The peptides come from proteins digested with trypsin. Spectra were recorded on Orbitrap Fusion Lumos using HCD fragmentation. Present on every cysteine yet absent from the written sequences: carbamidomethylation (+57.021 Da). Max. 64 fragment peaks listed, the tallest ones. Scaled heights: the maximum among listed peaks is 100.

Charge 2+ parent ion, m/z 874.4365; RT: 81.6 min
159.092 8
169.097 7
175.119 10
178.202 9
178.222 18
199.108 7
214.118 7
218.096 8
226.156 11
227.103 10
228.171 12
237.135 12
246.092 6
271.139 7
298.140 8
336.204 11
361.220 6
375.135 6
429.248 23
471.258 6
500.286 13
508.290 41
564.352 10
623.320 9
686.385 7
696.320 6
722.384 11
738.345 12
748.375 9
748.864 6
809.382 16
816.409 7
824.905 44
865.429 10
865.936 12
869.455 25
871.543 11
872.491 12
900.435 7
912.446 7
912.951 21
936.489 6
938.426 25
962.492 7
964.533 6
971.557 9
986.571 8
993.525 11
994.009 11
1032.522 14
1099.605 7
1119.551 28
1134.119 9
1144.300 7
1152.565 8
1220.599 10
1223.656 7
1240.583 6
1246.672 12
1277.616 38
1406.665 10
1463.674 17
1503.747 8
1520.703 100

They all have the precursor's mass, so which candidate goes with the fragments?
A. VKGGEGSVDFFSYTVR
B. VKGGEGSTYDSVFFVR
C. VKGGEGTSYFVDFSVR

Candidate C: VKGGEGTSYFVDFSVR. The matched b and y ions number 9 for A, 11 for B and 17 for C.

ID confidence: near certain, 99%
Fragment ions: 175.119 [y1] | 228.171 [b2] | 361.220 [y3] | 471.258 [b5] | 508.290 [y4] | 623.320 [y5] | 722.384 [y6] | 824.905 [y15++] | 865.429 [p-H2O++] | 865.936 [p-H2O++ iso1] | 869.455 [y7] | 1032.522 [y8] | 1119.551 [y9] | 1220.599 [y10] | 1240.583 [b12] | 1277.616 [y11] | 1406.665 [y12] | 1463.674 [y13] | 1520.703 [y14]
Probably co-isolated: NMEQFQVSVSVAPNAK, charge 2, m/z 874.94; its peaks: 246.092 [b2] | 375.135 [b3] | 429.248 [y4] | 500.286 [y5] | 686.385 [y7] | 872.491 [y9] | 971.557 [y10]